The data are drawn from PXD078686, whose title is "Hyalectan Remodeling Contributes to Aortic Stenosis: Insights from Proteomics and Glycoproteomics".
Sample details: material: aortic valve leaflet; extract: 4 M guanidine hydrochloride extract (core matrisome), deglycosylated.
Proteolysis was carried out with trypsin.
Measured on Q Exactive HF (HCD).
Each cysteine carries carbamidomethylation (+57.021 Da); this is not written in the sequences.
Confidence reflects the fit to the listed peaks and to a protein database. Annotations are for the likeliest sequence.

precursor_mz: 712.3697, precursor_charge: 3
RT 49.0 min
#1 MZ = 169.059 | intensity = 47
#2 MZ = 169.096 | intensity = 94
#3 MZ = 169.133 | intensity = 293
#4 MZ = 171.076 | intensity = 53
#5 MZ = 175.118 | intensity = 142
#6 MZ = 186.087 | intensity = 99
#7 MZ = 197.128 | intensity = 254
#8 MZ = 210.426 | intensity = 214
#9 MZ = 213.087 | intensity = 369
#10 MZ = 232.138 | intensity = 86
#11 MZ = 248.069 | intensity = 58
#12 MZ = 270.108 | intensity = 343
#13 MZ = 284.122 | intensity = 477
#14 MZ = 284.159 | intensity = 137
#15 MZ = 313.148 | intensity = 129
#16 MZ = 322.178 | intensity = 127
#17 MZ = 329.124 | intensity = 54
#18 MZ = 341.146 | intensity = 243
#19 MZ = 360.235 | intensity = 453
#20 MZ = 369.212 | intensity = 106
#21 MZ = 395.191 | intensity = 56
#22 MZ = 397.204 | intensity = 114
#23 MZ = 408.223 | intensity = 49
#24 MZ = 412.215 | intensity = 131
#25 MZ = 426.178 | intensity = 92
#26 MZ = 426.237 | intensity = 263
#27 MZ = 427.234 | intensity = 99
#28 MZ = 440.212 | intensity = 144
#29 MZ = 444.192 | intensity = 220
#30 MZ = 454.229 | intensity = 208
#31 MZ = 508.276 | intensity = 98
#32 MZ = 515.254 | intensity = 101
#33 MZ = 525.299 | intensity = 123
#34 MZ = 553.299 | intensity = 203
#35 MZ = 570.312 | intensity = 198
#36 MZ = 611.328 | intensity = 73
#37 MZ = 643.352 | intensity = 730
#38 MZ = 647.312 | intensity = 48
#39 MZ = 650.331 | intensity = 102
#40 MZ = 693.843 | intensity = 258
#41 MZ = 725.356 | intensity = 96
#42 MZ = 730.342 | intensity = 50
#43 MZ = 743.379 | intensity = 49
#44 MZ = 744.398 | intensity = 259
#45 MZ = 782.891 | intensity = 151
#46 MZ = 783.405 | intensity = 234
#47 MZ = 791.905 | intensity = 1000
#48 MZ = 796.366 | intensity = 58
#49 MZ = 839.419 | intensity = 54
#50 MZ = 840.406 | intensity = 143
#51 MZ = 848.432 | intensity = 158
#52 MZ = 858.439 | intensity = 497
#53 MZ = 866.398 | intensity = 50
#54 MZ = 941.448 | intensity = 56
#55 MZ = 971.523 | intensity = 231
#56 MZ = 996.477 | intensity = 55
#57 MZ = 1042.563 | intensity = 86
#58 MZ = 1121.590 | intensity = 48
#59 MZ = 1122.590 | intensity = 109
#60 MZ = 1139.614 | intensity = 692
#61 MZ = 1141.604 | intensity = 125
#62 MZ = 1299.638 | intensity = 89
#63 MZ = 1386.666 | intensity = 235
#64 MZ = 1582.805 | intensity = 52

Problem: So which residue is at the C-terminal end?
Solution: Residue: lysine (K).

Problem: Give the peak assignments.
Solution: 169.096 -> internal-PA, 169.133 -> internal-PV-28, 197.128 -> internal-PV, 213.087 -> internal-PD, 248.069 -> internal-SC, 270.108 -> internal-GPD, 284.122 -> internal-PDA, 284.159 -> internal-PVS, 313.148 -> internal-NTP, 322.178 -> y6^2, 329.124 -> internal-CPA, 341.146 -> internal-GPDA, 360.235 -> y3, 412.215 -> a5, 426.237 -> internal-LNTP, 440.212 -> b5, 444.192 -> internal-PVSC, 525.299 -> a6, 553.299 -> b6, 570.312 -> y11^2, 643.352 -> y6, 650.331 -> y12^2, 693.843 -> y13^2, 743.379 -> y14^2, 744.398 -> y7, 782.891 -> y15-18^2, 791.905 -> y15^2, 848.432 -> y16^2, 858.439 -> y8, 971.523 -> y9, 996.477 -> b10, 1042.563 -> y10, 1121.590 -> y11-18, 1122.590 -> y11-17, 1139.614 -> y11, 1299.638 -> y12, 1386.666 -> y13, 1582.805 -> y15

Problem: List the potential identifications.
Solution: VGPDALPVSCPALNTPADGRK, 99%

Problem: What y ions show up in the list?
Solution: y3, y6, y7, y8, y9, y10, y11, y12, y13, y14, y15 and y16.

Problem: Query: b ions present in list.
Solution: b5, b6 and b10.